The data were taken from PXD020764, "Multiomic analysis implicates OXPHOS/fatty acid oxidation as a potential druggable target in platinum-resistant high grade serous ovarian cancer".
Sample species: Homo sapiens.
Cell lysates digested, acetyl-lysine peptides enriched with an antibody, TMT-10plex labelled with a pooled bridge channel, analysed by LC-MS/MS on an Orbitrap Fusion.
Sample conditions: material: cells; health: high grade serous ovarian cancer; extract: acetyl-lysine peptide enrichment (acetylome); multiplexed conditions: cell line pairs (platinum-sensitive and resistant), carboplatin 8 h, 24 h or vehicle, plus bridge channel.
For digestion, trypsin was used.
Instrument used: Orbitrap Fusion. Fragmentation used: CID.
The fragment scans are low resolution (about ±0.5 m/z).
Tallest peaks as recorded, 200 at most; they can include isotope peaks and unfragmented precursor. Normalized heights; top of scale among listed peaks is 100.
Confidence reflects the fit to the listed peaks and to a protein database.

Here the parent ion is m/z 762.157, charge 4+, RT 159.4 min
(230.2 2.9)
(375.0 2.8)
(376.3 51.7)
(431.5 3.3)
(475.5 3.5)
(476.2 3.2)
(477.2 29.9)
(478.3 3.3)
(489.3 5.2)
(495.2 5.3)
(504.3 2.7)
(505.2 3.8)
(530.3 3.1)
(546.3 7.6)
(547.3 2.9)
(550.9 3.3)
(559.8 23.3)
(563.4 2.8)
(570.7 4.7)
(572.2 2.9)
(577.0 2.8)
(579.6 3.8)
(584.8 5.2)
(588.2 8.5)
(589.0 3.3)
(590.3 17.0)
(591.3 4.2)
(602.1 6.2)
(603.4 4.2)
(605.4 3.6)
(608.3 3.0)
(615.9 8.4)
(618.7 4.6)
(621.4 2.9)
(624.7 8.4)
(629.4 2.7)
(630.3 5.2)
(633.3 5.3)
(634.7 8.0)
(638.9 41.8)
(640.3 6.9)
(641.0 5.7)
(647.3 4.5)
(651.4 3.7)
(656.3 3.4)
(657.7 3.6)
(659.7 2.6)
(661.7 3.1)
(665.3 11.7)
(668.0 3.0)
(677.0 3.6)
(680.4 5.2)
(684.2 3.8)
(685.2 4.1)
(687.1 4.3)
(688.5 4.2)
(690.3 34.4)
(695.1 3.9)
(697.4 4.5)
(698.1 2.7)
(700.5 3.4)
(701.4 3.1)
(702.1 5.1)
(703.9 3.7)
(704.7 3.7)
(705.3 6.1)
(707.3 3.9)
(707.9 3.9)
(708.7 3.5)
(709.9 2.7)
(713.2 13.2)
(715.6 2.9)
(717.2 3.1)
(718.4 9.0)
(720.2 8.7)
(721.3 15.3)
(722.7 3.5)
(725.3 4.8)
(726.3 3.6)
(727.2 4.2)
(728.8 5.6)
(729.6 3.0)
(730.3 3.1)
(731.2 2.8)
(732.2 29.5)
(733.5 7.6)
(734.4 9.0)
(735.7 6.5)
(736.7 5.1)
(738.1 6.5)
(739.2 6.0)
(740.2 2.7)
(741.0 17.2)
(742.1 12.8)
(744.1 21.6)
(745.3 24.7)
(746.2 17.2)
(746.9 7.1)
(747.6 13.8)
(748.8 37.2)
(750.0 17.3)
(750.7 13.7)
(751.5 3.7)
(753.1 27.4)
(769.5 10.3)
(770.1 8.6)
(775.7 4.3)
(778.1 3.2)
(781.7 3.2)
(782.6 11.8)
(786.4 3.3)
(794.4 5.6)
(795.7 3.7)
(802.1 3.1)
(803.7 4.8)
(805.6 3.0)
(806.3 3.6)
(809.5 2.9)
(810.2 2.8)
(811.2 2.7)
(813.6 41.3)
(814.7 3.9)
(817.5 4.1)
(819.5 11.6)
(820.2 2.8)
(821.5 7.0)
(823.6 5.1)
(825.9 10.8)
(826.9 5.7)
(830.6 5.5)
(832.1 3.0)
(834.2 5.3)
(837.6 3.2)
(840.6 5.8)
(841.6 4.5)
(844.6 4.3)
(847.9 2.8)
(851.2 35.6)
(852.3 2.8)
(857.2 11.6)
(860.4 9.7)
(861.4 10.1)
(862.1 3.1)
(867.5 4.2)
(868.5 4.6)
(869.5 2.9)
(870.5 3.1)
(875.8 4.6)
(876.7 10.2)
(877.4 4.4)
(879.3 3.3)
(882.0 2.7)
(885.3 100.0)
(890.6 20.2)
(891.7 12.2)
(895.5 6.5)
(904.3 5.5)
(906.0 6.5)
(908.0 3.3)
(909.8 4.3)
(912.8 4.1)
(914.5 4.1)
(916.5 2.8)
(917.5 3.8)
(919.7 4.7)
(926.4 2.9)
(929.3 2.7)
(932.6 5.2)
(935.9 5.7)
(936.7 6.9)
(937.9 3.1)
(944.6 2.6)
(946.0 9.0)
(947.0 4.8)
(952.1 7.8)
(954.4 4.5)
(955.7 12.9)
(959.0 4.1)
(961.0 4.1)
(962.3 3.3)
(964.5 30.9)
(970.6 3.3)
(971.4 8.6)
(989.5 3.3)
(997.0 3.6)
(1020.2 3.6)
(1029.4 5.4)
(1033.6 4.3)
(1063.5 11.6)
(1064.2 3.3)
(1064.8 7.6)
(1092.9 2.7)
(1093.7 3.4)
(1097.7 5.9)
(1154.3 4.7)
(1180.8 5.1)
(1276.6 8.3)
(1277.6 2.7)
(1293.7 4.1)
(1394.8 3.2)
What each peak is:
- 376.3: y1
- 477.2: y2
- 590.3: y3
- 721.3: y4
- 885.3: y14++
- 964.5: y16++
- 861.4: b6
- 559.8: b8++
- 1276.6: b10
- 638.9: b10++
- 819.5: b13++
- 876.7: y14-H2O++
- 955.7: y16-H2O++
- 971.4: b7-H2O
- 478.3: y2 isotope
- 591.3: y3 isotope
- 1277.6: b10 isotope
Peptide matches:
* (tmt)-TVDGMQQEGTPYTGILYAGIMLTK(tmt), probability 0.99
Modifications: a TMT 6/10/11-plex tag on the N-terminus and a TMT 6/10/11-plex tag on K24 | Chemical formula: C130[13C]8H223N29[15N]2O41S2 | Share of listed intensity explained: 25% | Bond coverage: 8 of 23 | From protein: Trifunctional purine biosynthetic protein adenosine-3 (GART, P22102) | Residues: 258-281 | Taxon: Homo sapiens | Precursor neutral mass: 3044.599 Da | Residues the ladder does not order: T1-Q6, Q7-E8, G9-T10, P11-T13, G14-I20